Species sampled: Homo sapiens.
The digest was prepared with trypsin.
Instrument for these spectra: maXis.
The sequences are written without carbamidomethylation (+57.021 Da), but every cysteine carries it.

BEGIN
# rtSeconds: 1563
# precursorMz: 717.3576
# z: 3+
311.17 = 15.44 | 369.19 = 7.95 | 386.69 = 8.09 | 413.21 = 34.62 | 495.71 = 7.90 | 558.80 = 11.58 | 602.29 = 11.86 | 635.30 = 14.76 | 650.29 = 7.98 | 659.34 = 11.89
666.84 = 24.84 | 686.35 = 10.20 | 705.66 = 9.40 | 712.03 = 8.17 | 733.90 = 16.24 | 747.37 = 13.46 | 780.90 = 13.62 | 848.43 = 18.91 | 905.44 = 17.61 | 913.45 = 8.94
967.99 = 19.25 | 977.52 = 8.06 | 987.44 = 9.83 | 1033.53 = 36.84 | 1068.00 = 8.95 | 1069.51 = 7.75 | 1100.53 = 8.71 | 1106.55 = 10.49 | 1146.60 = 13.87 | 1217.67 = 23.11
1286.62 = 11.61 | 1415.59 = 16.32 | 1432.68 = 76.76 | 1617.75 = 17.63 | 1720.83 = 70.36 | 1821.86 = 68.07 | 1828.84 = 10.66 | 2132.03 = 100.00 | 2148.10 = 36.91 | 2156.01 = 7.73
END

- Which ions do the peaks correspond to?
  747.37 → y6
905.44 → y8
1033.53 → y9
1146.60 → y10
1217.67 → y11
666.84 → y12²⁺
780.90 → y14²⁺
1720.83 → y15
1821.86 → y16
967.99 → y17²⁺
311.17 → b3-H2O
413.21 → b4-NH3
1828.84 → b17-H2O

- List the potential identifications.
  {"QSLTCEVDALKGTNESLER": "90%"}

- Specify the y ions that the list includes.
  y6, y8, y9, y10, y11, y12, y14, y15, y16 and y17.

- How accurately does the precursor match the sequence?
  From the calculated m/z, 717.3513, an error of +8.8 ppm follows.

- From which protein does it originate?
  Vimentin (VIM, P08670), residues 324 to 342.

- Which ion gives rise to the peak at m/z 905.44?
  That peak, m/z 905.44, is y8: the last 8 residues (GTNESLER), charge 1+.